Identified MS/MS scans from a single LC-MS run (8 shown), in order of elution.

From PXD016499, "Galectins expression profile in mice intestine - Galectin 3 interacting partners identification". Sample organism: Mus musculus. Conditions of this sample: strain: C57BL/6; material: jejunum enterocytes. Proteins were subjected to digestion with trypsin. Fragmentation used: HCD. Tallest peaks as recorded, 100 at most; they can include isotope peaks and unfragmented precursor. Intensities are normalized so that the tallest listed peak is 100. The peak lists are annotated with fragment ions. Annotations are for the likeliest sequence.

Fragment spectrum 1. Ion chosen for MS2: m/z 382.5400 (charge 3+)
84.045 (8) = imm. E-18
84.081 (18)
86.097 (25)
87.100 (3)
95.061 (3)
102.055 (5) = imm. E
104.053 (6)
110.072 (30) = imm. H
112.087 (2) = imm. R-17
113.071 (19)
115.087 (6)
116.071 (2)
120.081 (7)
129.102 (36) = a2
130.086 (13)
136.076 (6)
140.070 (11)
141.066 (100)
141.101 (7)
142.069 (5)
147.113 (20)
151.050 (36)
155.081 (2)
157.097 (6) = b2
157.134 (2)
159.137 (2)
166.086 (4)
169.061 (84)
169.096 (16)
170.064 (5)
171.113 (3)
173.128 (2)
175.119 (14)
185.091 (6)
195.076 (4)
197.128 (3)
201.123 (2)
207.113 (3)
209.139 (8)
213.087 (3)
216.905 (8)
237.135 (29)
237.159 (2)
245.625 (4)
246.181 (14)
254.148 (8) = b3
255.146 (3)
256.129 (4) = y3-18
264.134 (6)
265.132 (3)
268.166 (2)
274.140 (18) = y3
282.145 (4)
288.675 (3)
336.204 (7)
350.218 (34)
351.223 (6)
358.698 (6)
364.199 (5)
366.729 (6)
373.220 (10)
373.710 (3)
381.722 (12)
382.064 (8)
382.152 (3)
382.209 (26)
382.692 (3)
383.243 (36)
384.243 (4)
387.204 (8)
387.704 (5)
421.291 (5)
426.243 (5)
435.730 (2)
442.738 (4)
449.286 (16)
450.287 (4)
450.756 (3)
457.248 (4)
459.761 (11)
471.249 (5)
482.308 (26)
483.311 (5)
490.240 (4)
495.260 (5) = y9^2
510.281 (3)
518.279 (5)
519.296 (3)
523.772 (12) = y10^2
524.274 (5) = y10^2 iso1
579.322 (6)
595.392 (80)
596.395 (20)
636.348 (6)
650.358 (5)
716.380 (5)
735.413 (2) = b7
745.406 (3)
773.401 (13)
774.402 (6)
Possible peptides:
#1 VGPRPVEHPAS, 90%
Chemical formula: C50H80N16O15
Intensity explained: 13%

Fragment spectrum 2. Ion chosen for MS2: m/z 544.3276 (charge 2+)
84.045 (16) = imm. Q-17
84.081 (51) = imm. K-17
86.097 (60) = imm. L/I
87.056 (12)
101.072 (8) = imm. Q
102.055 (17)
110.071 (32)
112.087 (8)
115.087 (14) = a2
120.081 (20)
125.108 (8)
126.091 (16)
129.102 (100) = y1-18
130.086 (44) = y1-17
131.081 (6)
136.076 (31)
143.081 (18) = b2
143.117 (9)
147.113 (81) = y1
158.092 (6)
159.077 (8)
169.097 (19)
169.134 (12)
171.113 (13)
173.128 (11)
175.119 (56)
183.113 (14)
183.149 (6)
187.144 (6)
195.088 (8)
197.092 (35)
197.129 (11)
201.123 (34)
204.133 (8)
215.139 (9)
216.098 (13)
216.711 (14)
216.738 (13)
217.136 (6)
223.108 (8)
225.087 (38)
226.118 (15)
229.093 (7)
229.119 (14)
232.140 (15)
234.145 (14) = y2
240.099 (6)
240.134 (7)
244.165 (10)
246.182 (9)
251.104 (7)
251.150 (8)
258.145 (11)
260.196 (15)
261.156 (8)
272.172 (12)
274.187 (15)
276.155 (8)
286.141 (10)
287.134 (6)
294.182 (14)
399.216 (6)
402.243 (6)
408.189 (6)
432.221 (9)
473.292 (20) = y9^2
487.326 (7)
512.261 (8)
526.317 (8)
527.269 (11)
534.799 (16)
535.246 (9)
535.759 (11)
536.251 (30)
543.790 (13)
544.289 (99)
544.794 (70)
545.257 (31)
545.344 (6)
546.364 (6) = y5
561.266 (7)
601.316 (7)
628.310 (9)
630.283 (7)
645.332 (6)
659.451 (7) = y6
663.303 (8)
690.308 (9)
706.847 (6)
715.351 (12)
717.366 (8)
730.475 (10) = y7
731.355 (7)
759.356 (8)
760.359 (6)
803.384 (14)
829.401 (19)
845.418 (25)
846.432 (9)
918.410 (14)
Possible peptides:
#1 AASQALKAISK, 99%
Chemical formula: C47H86N14O15
Intensity explained: 27%

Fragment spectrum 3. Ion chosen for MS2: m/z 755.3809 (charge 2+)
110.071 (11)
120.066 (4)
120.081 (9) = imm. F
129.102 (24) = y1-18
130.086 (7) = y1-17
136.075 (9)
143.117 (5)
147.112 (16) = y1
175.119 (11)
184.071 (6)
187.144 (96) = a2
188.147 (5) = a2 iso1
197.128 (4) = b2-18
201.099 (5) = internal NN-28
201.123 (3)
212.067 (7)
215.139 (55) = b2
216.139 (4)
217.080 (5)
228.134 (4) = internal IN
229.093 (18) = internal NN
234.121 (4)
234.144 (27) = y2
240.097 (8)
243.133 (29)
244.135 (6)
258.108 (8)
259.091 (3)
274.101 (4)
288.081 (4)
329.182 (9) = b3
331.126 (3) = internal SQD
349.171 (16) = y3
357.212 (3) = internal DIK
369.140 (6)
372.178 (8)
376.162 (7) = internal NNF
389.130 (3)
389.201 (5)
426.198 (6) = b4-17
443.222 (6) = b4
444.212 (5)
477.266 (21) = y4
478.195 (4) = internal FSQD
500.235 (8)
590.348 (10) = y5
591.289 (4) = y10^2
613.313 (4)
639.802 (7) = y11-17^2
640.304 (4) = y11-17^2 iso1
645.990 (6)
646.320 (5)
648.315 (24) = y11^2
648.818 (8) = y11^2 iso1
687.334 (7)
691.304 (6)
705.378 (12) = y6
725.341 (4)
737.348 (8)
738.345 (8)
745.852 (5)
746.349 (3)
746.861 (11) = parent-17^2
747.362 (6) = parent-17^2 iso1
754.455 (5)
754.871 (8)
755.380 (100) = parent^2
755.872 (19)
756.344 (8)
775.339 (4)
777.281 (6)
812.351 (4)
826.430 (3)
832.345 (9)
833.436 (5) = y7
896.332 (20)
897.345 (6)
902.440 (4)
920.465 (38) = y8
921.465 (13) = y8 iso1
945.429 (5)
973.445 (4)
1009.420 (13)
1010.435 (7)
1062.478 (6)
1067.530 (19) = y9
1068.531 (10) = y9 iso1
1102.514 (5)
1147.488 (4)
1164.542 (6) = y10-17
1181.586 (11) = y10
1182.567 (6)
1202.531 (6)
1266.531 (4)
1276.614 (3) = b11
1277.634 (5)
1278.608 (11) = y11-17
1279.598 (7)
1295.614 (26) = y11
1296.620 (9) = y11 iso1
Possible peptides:
#1 TINNFSQDIKDSK, 99%
Chemical formula: C64H104N18O24
Intensity explained: 64%

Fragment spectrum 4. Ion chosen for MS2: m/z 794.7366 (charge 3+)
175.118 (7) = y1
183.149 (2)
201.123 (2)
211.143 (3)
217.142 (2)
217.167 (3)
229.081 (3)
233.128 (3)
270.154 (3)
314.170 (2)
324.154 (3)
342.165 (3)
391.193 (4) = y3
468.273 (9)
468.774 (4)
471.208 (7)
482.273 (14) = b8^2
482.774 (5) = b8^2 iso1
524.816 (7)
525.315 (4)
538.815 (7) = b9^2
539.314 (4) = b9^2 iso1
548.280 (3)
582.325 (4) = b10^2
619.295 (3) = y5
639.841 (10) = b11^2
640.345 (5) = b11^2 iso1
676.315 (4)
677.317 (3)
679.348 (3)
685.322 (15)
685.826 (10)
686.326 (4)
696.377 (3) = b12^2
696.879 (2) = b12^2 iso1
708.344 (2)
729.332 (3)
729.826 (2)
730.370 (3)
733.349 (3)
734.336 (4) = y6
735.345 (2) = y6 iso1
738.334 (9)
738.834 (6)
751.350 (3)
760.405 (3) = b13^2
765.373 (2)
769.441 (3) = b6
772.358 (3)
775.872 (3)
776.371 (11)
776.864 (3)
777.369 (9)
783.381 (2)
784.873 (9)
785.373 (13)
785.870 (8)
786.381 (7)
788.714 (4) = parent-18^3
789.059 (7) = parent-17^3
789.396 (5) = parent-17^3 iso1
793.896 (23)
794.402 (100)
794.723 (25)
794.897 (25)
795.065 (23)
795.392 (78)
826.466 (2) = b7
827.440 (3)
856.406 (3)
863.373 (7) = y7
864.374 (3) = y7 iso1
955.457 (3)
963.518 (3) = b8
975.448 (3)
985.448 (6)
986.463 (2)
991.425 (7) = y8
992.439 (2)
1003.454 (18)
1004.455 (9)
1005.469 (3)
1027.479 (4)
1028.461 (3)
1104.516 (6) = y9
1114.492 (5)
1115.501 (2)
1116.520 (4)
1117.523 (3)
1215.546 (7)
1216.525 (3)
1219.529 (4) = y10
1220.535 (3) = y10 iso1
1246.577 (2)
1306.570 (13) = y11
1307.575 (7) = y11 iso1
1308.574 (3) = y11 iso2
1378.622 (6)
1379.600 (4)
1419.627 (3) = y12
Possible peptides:
#1 KIRELEGHISDLQEDLDSER, 99%
Chemical formula: C99H164N30O38
Intensity explained: 22%

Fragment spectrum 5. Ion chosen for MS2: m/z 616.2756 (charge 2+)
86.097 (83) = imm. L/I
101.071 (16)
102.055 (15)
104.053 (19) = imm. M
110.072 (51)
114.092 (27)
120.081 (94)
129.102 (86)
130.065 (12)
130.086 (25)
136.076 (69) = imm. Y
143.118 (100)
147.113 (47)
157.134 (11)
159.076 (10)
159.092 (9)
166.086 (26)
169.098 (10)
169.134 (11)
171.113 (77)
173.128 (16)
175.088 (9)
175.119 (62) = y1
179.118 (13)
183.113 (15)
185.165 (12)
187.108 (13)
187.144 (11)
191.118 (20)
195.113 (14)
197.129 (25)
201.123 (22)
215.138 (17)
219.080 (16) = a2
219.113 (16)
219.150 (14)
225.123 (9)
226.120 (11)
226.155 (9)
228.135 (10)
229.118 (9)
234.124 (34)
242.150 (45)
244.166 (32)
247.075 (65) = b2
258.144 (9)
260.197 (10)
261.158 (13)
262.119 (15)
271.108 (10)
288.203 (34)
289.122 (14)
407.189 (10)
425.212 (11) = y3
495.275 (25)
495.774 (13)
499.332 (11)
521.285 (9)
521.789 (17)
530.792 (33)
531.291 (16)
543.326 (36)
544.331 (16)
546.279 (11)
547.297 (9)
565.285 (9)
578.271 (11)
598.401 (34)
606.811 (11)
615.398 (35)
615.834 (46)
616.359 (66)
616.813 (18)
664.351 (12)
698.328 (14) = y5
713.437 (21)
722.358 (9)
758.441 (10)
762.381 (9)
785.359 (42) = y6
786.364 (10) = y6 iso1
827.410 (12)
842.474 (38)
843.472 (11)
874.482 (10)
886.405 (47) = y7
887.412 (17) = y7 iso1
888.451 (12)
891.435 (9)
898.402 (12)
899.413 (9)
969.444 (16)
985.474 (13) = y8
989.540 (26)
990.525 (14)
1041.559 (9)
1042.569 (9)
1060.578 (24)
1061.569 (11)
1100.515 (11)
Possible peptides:
#1 MDVTSC(+57.02)ISYR, 99%
Chemical formula: C50H82N14O18S2
Intensity explained: 20%
Probably co-isolated: GIAFEDVRVPK/2 at m/z 615.85, with y1 147.113, b2 171.113, b3 242.150, y2 244.166, y4 499.332, y5 598.401, y7 842.474, b8 888.451, y8 989.540, y9 1060.578

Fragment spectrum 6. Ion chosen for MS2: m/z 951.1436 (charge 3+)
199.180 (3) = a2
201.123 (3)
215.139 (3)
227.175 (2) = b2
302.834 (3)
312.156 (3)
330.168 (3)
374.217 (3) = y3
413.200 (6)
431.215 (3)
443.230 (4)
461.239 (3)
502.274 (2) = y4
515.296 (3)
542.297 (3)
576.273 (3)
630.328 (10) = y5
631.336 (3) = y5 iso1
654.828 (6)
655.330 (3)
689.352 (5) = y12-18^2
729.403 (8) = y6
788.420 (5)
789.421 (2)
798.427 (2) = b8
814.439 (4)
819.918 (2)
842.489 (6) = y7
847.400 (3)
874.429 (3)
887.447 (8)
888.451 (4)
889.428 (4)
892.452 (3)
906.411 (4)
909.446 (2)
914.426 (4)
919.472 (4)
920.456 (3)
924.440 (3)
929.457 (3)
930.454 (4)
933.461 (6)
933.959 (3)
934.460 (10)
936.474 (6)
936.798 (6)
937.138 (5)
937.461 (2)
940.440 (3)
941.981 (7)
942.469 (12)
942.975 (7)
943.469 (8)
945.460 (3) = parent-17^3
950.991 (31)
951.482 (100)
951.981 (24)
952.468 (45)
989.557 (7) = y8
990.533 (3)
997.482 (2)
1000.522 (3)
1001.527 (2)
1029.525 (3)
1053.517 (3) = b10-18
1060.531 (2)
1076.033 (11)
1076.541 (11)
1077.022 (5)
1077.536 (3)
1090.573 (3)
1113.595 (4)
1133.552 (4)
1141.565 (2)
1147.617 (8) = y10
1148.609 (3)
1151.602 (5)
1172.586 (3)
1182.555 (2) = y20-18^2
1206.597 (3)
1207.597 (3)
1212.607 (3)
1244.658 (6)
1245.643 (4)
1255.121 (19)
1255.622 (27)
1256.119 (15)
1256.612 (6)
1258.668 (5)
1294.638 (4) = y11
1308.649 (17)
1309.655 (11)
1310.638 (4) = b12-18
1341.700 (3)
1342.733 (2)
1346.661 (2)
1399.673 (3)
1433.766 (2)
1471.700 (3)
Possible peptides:
#1 LLGEGSLQSWQEQTM(+15.99)GTFLVQQAQR, 99%
Chemical formula: C123H195N35O41S
Intensity explained: 11%

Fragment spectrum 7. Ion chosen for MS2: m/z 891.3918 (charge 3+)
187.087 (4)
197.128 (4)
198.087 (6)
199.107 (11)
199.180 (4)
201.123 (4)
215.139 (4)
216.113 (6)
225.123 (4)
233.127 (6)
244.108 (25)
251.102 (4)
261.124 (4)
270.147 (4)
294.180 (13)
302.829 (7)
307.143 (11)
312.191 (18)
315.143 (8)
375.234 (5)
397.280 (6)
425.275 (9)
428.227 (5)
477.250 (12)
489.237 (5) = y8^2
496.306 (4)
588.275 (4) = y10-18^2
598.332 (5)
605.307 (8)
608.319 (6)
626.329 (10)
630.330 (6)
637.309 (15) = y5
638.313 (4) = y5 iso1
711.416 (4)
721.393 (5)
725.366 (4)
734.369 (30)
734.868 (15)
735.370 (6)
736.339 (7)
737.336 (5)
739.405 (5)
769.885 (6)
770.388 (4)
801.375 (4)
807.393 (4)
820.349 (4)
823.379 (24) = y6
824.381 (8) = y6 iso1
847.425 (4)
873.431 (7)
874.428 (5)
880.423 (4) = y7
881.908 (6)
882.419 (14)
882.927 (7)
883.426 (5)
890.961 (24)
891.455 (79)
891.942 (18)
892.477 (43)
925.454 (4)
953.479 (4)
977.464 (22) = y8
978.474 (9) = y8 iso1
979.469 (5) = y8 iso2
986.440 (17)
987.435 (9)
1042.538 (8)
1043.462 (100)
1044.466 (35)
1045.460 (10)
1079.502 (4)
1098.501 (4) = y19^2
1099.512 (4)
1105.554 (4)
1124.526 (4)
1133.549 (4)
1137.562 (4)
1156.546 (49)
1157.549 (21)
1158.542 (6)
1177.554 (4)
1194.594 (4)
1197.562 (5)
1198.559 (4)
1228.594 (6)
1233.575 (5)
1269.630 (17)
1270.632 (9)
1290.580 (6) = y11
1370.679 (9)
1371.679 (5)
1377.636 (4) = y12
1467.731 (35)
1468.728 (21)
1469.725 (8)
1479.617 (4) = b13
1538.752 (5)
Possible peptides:
#1 TDPYSC(+57.02)SLSHFSPTDPGWPSFMR, 90%
Chemical formula: C119H166N30O37S2
Intensity explained: 11%

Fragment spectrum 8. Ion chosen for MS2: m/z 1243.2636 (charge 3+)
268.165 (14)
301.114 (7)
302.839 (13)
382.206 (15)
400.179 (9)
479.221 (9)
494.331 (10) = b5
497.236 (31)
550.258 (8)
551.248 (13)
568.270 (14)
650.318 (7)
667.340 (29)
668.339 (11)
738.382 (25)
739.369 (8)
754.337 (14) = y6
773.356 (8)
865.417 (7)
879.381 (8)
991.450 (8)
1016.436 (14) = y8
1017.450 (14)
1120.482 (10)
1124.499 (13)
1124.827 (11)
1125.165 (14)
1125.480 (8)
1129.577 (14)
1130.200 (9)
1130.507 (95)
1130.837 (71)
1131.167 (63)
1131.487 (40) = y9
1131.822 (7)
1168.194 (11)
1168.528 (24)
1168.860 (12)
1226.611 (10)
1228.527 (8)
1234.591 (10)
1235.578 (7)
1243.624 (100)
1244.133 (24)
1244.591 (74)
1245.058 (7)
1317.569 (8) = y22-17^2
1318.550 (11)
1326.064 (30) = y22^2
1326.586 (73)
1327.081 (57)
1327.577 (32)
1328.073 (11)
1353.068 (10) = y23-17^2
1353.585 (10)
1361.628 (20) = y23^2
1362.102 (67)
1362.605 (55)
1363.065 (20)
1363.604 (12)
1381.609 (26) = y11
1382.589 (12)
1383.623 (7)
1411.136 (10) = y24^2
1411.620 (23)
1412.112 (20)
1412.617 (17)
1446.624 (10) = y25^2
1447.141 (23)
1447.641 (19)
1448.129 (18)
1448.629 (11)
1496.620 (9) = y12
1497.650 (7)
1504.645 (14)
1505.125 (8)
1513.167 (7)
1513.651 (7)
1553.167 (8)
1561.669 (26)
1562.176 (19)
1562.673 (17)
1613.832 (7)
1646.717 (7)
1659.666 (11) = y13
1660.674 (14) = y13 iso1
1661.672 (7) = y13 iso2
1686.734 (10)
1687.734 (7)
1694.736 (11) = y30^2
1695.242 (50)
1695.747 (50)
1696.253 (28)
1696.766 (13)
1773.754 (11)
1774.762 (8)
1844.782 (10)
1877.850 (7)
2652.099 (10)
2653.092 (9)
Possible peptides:
#1 ILIPGINDAVAPVTDEEHALYDHIDFDMEEFAK, 90%
Chemical formula: C168H251N39O55S
Intensity explained: 13%